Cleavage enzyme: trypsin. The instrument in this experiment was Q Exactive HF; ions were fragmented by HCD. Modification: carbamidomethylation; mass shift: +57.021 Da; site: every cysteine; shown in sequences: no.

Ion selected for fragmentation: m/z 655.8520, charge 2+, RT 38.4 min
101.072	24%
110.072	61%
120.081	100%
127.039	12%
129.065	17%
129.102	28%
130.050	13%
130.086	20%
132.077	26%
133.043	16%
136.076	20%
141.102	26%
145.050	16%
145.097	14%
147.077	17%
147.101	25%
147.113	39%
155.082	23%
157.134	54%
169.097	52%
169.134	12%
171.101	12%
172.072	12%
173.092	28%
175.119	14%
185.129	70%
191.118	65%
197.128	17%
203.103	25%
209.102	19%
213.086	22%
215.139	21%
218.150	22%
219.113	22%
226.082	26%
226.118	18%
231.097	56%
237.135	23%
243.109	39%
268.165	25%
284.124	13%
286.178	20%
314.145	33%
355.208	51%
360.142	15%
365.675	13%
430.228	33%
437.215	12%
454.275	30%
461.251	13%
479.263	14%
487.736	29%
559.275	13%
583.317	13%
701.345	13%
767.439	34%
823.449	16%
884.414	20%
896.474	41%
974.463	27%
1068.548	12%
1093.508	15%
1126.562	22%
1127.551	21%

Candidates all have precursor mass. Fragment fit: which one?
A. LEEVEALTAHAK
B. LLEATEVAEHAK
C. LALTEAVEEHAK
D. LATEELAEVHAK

The answer is D, LATEELAEVHAK.

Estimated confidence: 0.99
Fragment ions:
- 147.113: y1
- 218.150: y2
- 355.208: y3
- 454.275: y4
- 583.317: y5
- 767.439: y7
- 896.474: y8
- 1126.562: y10
- 185.129: b2
- 286.178: b3
- 129.102: y1-H2O
- 130.086: y1-NH3
- 268.165: b3-H2O
- 157.134: a2
- 360.142: TEE internal
- 437.215: AEVH internal
- 110.072: imm H